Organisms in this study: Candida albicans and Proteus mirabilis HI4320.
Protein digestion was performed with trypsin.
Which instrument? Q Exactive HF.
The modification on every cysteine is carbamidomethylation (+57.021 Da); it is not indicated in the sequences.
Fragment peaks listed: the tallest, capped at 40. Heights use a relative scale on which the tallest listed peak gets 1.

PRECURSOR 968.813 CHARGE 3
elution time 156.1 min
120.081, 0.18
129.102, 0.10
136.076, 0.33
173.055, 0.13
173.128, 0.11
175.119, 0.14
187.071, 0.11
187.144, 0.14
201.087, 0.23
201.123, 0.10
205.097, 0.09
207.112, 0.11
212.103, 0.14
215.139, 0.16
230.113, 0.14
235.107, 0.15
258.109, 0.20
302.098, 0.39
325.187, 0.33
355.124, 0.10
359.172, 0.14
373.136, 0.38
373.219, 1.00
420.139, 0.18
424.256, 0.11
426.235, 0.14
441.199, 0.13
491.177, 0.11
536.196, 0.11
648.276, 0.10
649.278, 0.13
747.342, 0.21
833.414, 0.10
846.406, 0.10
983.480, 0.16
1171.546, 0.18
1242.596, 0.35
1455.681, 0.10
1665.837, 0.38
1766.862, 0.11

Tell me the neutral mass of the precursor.
The expression (m/z − 1.00728) × 3 evaluates to 2903.417 Da.

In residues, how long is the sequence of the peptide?
Number of residues: 27.

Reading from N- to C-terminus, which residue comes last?
R, arginine.

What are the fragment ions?
175.119 (y1 +R), 373.219 (y3 +PT), 648.276 (y5 +CD), 747.342 (y6 +V), 846.406 (y7 +V), 983.480 (y8 +H), 1171.546 (y10 +ST), 1242.596 (y11 +A), 1455.681 (y13 +NV), 1665.837 (y15 +PL), 833.414 (y15²⁺), 1766.862 (y16 +T), 173.055 (b2 +DG), 302.098 (b3 +E), 373.136 (b4 +A), 536.196 (b5 +Y), 649.278 (b6 +L), 355.124 (b4-H2O), 187.071 (int. GE), 187.144 (int. TI-CO), 201.087 (int. EA), 205.097 (int. FG), 207.112 (int. AY-CO), 212.103 (int. GAT-H2O), 215.139 (int. TI), 230.113 (int. GAT), 235.107 (int. AY), 258.109 (int. GEA), 325.187 (int. PLN), 359.172 (int. VVC), 424.256 (int. PLNV), 426.235 (int. TPLN), 120.081 (imm F), 136.076 (imm Y)

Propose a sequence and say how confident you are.
DGEAYLFGATITPLNVASTHVVCDPTR (99%)

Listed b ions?
b2, b3, b4, b5 and b6.

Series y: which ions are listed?
y1, y3, y5, y6, y7, y8, y10, y11, y13, y15 and y16.

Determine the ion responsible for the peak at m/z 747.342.
mz=747.342; ion=y6; description=the last 6 residues (VCDPTR), charge 1+